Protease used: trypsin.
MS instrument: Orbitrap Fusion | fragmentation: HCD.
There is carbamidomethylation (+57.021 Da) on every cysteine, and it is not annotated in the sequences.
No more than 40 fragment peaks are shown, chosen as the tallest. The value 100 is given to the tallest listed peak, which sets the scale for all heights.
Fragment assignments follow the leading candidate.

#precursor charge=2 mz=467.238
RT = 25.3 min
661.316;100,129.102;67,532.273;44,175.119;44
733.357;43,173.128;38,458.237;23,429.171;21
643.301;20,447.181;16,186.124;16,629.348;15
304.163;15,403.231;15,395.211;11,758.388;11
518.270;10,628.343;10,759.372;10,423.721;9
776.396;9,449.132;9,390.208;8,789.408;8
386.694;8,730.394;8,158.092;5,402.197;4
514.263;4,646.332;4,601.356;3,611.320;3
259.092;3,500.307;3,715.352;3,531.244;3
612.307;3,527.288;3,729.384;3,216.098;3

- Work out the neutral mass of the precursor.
  932.461 Da [(m/z − 1.00728) × 2].

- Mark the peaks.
  175.12 -> y1 +R, 403.23 -> y3 +LD, 532.27 -> y4 +E, 661.32 -> y5 +E, 789.41 -> y6 +K, 395.21 -> y6++, 423.72 -> y7++ +G, 402.20 -> b4, 531.24 -> b5 +E, 158.09 -> y1-NH3, 514.26 -> y4-H2O, 643.30 -> y5-H2O, 386.69 -> y6-NH3++, 458.24 -> prec-H2O++, 186.12 -> internal GK, 259.09 -> internal EE

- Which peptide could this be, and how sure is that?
  SGKEELDR (good, 90%)

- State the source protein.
  Golgin subfamily A member 3 (GOLGA3, Q08378), residues 787 to 794.